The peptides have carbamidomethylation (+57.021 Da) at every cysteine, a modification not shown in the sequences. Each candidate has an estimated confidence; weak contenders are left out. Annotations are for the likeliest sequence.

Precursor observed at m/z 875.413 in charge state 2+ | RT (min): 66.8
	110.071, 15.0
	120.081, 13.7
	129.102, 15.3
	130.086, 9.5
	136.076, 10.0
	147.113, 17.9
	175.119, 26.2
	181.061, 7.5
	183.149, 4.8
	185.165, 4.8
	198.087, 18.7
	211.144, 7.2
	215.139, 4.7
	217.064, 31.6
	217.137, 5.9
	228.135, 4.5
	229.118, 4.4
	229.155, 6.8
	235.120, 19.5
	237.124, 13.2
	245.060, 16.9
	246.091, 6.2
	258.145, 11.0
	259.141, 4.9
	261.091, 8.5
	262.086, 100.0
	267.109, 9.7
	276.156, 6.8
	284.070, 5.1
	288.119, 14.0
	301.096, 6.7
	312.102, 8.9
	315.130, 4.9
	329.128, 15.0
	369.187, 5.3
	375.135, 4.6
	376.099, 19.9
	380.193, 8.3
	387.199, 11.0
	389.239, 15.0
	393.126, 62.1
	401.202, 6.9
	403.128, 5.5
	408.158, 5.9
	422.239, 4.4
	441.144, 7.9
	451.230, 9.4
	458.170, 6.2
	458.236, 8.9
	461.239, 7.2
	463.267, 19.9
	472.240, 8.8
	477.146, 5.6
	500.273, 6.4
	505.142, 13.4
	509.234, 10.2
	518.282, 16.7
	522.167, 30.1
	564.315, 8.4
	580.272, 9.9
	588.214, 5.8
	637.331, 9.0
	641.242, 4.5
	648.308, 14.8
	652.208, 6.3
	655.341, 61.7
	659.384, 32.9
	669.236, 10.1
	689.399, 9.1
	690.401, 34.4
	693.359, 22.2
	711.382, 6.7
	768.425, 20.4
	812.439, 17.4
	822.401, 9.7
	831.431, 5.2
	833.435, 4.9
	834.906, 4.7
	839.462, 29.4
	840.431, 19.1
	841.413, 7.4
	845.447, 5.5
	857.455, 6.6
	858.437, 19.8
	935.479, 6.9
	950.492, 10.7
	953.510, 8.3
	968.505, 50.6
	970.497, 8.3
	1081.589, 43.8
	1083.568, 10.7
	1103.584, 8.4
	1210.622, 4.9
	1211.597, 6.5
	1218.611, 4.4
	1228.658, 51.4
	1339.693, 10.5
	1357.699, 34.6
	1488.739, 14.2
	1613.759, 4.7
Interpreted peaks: y1 +K 147.11 | y2 +E 276.16 | y3 +L 389.24 | y4 +E 518.28 | y5 +H 655.34 | y6 +I 768.43 | y7 +A 839.46 | y8 +E 968.51 | y9 +I 1081.59 | y10 +F 1228.66 | y11 +E 1357.70 | y12 +M 1488.74 | b2 +M[Oxidation]N 262.09 | b3 +M 393.13 | b4 +E 522.17 | b5 +F 669.24 | y1-H2O 129.10 | y1-NH3 130.09 | y2-H2O 258.15 | y4-H2O 500.27 | y5-H2O 637.33 | y8-H2O 950.49 | y11-H2O 1339.69 | b2-CH4SO 198.09 | b2-NH3 245.06 | b3-CH4SO 329.13 | b3-NH3 376.10 | b4-CH4SO 458.17 | b4-NH3 505.14 | b5-NH3 652.21 | a5 641.24 | NM internal 246.09 | ME internal 261.09 | HE internal 267.11 | NME internal 375.14 | IHE internal 380.19 | MEF internal 408.16 | EAIH internal 451.23 | FIEA internal 461.24 | HELE internal 509.23 | imm H 110.07 | imm F 120.08
Proposed sequence: M[Oxidation]NMEFIEAIHELEK
Conf.: possible, 50%
Other candidates: M[Oxidation]NMEFIEALHELEK, possible, 50%

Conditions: The sample was taken from Dehalobacter restrictus. Protein digestion was performed with trypsin. Spectra were recorded on Orbitrap Exploris 480 using HCD fragmentation.